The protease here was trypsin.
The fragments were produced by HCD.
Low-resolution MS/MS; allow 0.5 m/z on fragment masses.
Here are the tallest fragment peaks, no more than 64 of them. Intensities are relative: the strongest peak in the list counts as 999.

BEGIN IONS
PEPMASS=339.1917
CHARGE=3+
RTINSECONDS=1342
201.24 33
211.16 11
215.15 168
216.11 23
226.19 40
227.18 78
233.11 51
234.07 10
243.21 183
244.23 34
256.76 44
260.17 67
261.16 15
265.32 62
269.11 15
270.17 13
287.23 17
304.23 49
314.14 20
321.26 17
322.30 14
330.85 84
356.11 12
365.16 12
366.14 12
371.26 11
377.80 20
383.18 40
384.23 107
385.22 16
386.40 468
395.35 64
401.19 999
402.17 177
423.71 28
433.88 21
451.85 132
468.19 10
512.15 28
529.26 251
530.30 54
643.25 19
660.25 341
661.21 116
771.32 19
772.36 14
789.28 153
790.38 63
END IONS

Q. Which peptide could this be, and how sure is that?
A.
#1 IIEMKPER 99%

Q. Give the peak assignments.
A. 304.23 (y(2)), 401.19 (y(3)), 201.24 (y(3)²⁺), 529.26 (y(4)), 265.32 (y(4)²⁺), 660.25 (y(5)), 330.85 (y(5)²⁺), 789.28 (y(6)), 395.35 (y(6)²⁺), 451.85 (y(7)²⁺), 227.18 (b(2)), 383.18 (y(3)-H2O), 384.23 (y(3)-NH3), 386.40 (y(6)-H2O²⁺), 215.15 (y(5)-H2O³⁺ or y(5)-NH3³⁺), 385.22 (y(3)-NH3 iso1), 402.17 (y(3) iso1), 530.30 (y(4) iso1), 661.21 (y(5) iso1), 790.38 (y(6) iso1)

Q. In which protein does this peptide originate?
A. Aspartokinase 1 (dapG, Q04795), residues 118 to 125.

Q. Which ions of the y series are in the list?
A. y2, y3, y4, y5, y6 and y7.

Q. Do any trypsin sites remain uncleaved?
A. No missed cleavages.